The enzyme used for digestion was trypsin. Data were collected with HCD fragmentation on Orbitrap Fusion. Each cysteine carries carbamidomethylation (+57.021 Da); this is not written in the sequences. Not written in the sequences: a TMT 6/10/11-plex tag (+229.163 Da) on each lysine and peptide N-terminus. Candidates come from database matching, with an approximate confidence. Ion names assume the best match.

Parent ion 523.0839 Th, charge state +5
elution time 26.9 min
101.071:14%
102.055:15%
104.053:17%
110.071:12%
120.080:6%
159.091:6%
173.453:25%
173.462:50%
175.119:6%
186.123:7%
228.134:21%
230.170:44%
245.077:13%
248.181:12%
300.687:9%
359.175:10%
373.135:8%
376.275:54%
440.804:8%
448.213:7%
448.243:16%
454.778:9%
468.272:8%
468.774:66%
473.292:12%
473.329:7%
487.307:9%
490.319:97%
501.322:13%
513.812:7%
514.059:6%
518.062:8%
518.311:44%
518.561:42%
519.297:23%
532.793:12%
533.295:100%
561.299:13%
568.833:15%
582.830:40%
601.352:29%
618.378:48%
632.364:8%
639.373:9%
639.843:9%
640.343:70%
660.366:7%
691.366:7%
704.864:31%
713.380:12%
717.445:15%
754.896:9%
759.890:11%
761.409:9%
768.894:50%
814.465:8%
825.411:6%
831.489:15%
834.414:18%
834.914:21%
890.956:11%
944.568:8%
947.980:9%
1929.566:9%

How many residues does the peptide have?
Residue count: 16.

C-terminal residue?
K = lysine.

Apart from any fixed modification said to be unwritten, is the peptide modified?
Modifications to report: none.

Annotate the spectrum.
[(376.275, "y1 +K"), (490.319, "y2 +N"), (618.378, "y3 +Q"), (717.445, "y4 +V"), (831.489, "y5 +N"), (944.568, "y6 +L"), (448.243, "b2 +MS"), (468.774, "b4^2 +MK"), (533.295, "b5^2 +E"), (582.830, "b6^2 +V"), (640.343, "b7^2 +D"), (704.864, "b8^2 +E"), (768.894, "b9^2 +Q"), (834.414, "b10^2 +M"), (890.956, "b11^2 +L"), (947.980, "b12^2 +N"), (473.292, "y2-17"), (601.352, "y3-17"), (814.465, "y5-17"), (759.890, "b9-18^2"), (825.411, "b10-18^2"), (228.134, "internal LN"), (245.077, "internal DE"), (359.175, "internal MLN"), (373.135, "internal DEQ"), (487.307, "internal KE"), (101.071, "imm Q"), (102.055, "imm E"), (104.053, "imm M"), (230.170, "cleaved tag"), (834.914, "b10^2 iso1")]

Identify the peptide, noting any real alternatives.
MSMKEVDEQMLNVQNK (99%)

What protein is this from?
Tubulin beta-4B chain (TUBB4B, P68371), residues 321 to 336; the same sequence is also encoded elsewhere (other genes: 3).

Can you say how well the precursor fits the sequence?
We calculate m/z 523.0830, so the error is +1.7 ppm.